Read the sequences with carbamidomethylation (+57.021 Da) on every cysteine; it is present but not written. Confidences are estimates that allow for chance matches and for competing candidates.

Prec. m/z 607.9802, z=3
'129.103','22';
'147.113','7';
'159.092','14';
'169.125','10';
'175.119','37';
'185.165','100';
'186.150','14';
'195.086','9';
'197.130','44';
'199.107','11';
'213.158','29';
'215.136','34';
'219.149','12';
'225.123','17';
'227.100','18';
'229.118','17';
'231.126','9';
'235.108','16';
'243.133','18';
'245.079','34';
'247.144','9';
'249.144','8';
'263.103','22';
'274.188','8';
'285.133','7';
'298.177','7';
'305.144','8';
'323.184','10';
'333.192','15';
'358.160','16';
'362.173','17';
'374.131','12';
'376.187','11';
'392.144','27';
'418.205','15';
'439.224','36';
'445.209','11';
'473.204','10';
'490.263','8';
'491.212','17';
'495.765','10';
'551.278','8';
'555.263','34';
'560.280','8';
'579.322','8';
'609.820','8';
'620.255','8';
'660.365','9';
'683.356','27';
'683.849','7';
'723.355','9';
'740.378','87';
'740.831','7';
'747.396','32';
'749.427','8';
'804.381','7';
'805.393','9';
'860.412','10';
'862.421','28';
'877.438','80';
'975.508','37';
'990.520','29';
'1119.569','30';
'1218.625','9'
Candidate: VLEDFVEIHGKHNER (almost certain, 99%)
Molecular formula: C80H124N24O25
Precursor error: +1.0 ppm
Explained intensity: 63%
Bonds covered: 10 of 14
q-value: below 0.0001
From protein: Alpha-crystallin A chain (Cryaa, P24622)
Residues the ladder does not order: V1-L2, E3-F5, N13-E14
Fragment annotation: y(1) 175.119 | a(2) 185.165 | int(HG) 195.086 | b(2) 213.158 | int(FV-CO) 219.149 | int(LE-H2O) 225.123 | int(VE) 229.118 | int(DF-CO) 235.108 | int(LE) 243.133 | int(FV) 247.144 | int(DF) 263.103 | int(HGK) 323.184 | int(LED) 358.160 | int(DFV) 362.173 | int(FVE) 376.187 | int(EDF) 392.144 | y(3) 418.205 | y(7)(2+) 439.224 | int(EDFV) 491.212 | y(8)(2+) 495.765 | y(9)-H2O(2+) 551.278 | y(4) 555.263 | y(9)(2+) 560.280 | y(10)(2+) 609.820 | y(5) 683.356 | y(6)-NH3 723.355 | y(6) 740.378 | y(13)(2+) 805.393 | y(7)-NH3 860.412 | y(7) 877.438 | y(8) 990.520 | y(9) 1119.569 | y(10) 1218.625

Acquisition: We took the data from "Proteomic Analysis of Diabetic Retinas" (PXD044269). The sample analysed here came from Mus musculus. The study asks how diabetes changes the retinal proteome and O-glycoproteome in mice. Retinas from streptozotocin-induced diabetic and vehicle-treated control mice were taken 12 weeks after injection and analysed by global GeLC-MS/MS proteomics, with a separate O-glycan enriched workflow. Experimental condition: strain: C57BL/6J; material: retina; extract: global proteome (no glycan enrichment). The proteins had been digested by trypsin. Tandem mass spectra were obtained on LTQ Orbitrap Velos.